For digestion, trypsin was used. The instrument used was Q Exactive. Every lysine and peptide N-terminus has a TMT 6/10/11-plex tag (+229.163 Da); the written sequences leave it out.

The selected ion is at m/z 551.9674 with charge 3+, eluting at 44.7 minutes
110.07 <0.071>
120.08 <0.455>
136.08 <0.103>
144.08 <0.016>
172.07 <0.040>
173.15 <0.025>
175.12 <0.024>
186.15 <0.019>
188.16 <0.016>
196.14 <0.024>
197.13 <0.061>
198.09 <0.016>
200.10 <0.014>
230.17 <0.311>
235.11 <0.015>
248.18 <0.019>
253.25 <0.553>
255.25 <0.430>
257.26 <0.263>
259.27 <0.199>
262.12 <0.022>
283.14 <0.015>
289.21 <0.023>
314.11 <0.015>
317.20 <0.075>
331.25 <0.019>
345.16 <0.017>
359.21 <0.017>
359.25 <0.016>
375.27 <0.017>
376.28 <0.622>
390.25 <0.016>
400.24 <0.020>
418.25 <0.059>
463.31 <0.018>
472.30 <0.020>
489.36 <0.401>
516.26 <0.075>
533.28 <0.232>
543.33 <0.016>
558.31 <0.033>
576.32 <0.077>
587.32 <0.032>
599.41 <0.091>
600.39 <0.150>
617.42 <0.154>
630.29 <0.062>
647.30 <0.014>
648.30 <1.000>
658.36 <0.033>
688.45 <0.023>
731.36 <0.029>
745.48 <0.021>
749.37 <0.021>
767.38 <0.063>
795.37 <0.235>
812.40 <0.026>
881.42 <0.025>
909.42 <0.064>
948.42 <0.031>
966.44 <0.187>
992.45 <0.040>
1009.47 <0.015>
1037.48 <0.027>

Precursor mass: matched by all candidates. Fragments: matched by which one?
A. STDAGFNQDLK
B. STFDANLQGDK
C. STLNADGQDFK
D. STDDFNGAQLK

D, that is, STDDFNGAQLK.

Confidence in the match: firm
Fragment matches:
m/z 120.08: imm. F
m/z 144.08: NG-CO internal
m/z 172.07: NG internal
m/z 200.10: AQ internal
m/z 230.17: whole tag
m/z 262.12: FN internal
m/z 289.21: a1
m/z 317.20: b1
m/z 359.25: y1-NH3
m/z 376.28: y1
m/z 390.25: a2
m/z 400.24: b2-H2O
m/z 418.25: b2
m/z 489.36: y2
m/z 533.28: b3
m/z 599.41: y3-H2O
m/z 600.39: y3-NH3
m/z 617.42: y3
m/z 630.29: b4-H2O
m/z 648.30: b4
m/z 688.45: y4
m/z 745.48: y5
m/z 767.38: a5
m/z 795.37: b5
m/z 881.42: a6
m/z 909.42: b6
m/z 948.42: b7-H2O
m/z 966.44: b7
m/z 1009.47: a8
m/z 1037.48: b8